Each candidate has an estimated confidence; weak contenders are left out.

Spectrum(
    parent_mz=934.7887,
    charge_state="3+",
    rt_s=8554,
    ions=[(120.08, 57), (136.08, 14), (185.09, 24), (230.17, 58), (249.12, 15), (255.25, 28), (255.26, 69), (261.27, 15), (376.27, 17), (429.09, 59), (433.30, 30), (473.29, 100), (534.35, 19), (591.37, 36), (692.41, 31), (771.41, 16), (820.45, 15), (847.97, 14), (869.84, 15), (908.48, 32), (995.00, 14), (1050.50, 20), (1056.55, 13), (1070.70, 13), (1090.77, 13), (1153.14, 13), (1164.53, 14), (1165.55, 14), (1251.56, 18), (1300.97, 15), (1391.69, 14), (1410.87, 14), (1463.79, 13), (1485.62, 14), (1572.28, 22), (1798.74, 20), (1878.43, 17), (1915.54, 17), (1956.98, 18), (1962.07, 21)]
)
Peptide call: DK(tmt)PSGGYDDSFTTFFSETGTGK(tmt), 90%
Formula: C119[13C]8H186N26[15N]2O43
Monoisotopic mass: 2801.3438 Da
Error: +0.2 ppm
Intensity explained: 50%
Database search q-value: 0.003
Peak annotations:
| m/z | ion |
|---|---|
| 376.27 | y1 |
| 433.30 | y2 |
| 534.35 | y3 |
| 591.37 | y4 |
| 692.41 | y5 |
| 908.48 | y7 |
| 1165.55 | y20^2 |
| 473.29 | b2 |
| 771.41 | b6 |
| 1164.53 | b9 |
| 1251.56 | b10 |
| 185.09 | PS internal |
| 249.12 | FT internal |
| 120.08 | immonium F |
| 136.08 | immonium Y |
| 230.17 | whole tag |

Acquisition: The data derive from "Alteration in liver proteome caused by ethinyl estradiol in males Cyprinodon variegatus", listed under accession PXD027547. In terms of species, the sample is from Cyprinodon variegatus. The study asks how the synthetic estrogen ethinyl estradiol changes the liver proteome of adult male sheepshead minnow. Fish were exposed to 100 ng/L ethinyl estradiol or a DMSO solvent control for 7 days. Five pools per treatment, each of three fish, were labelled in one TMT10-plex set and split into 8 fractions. The sample: run type: fraction series; material: liver; sex: male; TMT mix: 5 ethinyl estradiol 100 ng/L pools and 5 solvent control (DMSO) pools; time: 7 days exposure. Digested with trypsin. What were the spectra measured on? LTQ Orbitrap Elite.